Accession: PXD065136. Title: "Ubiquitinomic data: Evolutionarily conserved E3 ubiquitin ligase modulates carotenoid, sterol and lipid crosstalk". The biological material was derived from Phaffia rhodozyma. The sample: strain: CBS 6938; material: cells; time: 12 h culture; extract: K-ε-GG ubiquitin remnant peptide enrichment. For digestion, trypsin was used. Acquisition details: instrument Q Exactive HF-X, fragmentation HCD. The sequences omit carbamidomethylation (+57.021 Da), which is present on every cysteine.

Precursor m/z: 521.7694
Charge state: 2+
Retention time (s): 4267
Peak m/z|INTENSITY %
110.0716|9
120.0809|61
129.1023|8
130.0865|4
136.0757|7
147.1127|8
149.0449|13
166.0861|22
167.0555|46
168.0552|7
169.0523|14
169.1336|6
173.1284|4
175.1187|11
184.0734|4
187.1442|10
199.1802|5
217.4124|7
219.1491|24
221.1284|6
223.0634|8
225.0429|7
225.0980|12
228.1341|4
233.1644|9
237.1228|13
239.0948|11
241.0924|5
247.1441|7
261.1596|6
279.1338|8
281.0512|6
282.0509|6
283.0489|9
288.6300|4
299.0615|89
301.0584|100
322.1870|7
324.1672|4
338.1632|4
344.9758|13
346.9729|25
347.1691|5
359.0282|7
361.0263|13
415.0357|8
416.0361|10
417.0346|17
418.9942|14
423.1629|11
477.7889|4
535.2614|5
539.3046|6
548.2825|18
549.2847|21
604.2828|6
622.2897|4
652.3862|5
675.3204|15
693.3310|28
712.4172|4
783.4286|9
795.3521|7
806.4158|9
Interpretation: SHGGPVSALAF
How sure: 99%
Mods: none
Formula: C47H71N13O14
Monoisotopic mass: 1041.5243 Da
Share of listed intensity explained: 22%
Backbone bonds with an ion: 6 of 10
Source protein: WD40-repeat-containing subunit of the 18S rRNA processing complex (A0A0F7ST60)
Protein positions: 162-172
Organism: Phaffia rhodozyma
Termini: one end was not made by the enzyme
Identified fragments:
Imm-H	110.0716
Imm-F	120.0809
y1	166.0861
b2	225.0980
y2	237.1228
b8-18(2+)	338.1632
b8(2+)	347.1691
b6	535.2614
b7-18	604.2828
b7	622.2897
b8-18	675.3204
b8	693.3310
b9	806.4158